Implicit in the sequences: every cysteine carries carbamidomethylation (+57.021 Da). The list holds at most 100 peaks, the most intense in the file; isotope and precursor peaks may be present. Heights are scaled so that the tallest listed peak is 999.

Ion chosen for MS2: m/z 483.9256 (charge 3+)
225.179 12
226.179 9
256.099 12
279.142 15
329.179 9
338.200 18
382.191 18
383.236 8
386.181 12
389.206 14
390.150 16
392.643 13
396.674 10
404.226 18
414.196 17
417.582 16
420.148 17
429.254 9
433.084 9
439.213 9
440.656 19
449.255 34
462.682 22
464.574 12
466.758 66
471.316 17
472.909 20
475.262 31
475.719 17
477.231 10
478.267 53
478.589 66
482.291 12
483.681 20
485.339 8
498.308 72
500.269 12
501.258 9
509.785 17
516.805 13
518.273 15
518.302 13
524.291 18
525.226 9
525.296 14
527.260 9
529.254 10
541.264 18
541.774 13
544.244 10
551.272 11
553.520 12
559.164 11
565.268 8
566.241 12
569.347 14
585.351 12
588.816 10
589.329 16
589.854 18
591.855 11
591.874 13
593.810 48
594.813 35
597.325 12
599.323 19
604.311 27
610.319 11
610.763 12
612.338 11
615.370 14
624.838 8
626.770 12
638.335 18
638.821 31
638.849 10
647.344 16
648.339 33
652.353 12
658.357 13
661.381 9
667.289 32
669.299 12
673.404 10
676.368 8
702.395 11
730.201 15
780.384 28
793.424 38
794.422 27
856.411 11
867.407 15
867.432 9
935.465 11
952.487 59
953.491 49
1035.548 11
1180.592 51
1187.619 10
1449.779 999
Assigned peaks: y4 = 404.226; y5 +N = 518.273; y8 +YDR = 952.487; y9++ +E = 541.264; y10 +V = 1180.592; y11++ +L = 647.344; b4 = 498.308; b5 +Y = 661.381; b7++ +DR = 466.758; b11++ = 638.335; y5-H2O = 500.269; y5-NH3 = 501.258; y6-NH3++ = 329.179; y8-NH3 = 935.465; y11-NH3++ = 638.821; b10-NH3 = 1187.619; b10-H2O++ = 593.810; prec = 1449.779; y8 M+1 = 953.491
Rank 1: RLVEYDRNSAAR 90%
Elemental formula: C60H100N22O20 | Calculated mass: 1448.7484 Da | Bond coverage: 8 of 11 | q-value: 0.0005 | Measured neutral mass: 1448.755 Da | Residues the ladder does not order: D6-R7, S9-A11

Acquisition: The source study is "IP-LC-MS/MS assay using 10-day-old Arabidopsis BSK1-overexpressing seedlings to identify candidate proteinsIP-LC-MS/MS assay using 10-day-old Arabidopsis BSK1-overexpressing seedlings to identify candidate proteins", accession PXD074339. The sample is from Arabidopsis thaliana. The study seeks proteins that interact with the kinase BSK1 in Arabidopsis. Conditions of this sample: material: seedlings; time: 10 days; extract: anti-GFP immunoprecipitation. Protease used: trypsin. Acquired on timsTOF Pro with CID.